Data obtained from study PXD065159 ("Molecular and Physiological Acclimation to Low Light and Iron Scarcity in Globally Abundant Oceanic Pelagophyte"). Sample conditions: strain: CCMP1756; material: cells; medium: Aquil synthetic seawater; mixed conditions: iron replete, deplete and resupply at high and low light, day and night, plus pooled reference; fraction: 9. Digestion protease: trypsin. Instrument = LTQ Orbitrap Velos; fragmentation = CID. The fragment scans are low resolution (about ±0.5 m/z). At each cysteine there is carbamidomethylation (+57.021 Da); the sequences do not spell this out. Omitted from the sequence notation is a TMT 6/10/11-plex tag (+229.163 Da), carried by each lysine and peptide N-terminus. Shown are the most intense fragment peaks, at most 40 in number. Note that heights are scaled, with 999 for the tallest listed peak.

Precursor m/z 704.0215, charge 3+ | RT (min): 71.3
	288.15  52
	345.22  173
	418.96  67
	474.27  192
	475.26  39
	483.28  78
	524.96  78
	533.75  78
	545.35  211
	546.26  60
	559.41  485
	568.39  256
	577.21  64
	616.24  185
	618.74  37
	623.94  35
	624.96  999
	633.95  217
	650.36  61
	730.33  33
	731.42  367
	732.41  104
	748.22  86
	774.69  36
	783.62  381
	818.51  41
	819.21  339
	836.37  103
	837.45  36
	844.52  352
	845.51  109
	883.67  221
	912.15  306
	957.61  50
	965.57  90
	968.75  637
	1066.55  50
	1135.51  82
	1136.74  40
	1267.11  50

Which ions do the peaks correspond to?
- b8-H2O²⁺, 624.96
- b15²⁺, 968.75
- b11²⁺, 783.62
- y7, 731.42
- y8, 844.52
- b12²⁺, 819.21
- b14²⁺, 912.15
- b13²⁺, 883.67
- b8²⁺, 633.95
- y5, 545.35
- y4, 474.27
- y6, 616.24
- y3, 345.22
- y8 13C, 845.51
- y7 13C, 732.41
- b4, 836.37
- b5, 965.57
- b10²⁺, 748.22
- b7-H2O, 1135.51
- b5²⁺, 483.28
- b6²⁺, 533.75
- b3, 650.36
- y5 13C, 546.26
- y2, 288.15
- b6, 1066.55
- y9, 957.61
- y4 13C, 475.26
- b4 13C, 837.45

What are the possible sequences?
CM[+15.9949]LWETSLLDAAEGIR, 0.99

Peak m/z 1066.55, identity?
m/z 1066.55 is assigned as b6, that is, the first 6 residues (CMLWET), charge 1+.

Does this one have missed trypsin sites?
Zero missed sites.